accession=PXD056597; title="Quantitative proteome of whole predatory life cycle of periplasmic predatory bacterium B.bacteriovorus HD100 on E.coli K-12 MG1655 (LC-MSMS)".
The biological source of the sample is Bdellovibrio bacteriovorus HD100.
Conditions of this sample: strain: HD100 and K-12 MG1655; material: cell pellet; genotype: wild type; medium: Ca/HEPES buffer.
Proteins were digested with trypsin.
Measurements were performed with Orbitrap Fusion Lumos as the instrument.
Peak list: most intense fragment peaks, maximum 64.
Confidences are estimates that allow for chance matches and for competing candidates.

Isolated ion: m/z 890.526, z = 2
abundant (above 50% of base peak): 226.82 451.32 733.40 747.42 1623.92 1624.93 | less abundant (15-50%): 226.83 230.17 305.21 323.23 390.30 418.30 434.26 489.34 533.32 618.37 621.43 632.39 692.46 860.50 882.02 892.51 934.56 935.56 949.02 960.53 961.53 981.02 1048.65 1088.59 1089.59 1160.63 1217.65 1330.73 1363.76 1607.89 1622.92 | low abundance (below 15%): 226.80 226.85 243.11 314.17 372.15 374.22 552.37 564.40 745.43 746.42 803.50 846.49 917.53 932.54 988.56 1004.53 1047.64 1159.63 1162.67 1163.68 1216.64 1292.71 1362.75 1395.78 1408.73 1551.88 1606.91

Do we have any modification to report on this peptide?
Yes, the peptide has a TMTpro tag on the N-terminus and a TMTpro tag on K11.

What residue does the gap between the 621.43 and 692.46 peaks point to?
Peak-to-peak difference 71.03; matches alanine (A), residue mass 71.04.

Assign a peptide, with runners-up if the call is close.
(tmtpro)-LAEDLNQAGLK(tmtpro)
Match confidence: near certain

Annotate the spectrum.
- 305.21: whole tag
- 390.30: a1
- 418.30: b1
- 451.32: y1
- 489.34: b2
- 564.40: y2
- 618.37: b3
- 621.43: y3
- 692.46: y4
- 733.40: b4
- 803.50: y5-NH3
- 846.49: b5
- 882.02: precursor-NH3++
- 917.53: y6-NH3
- 934.56: y6
- 935.56: y6 isotope
- 960.53: b6
- 961.53: b6 isotope
- 1047.64: y7
- 1088.59: b7
- 1159.63: b8
- 1162.67: y8
- 1163.68: y8 isotope
- 1216.64: b9
- 1362.75: y10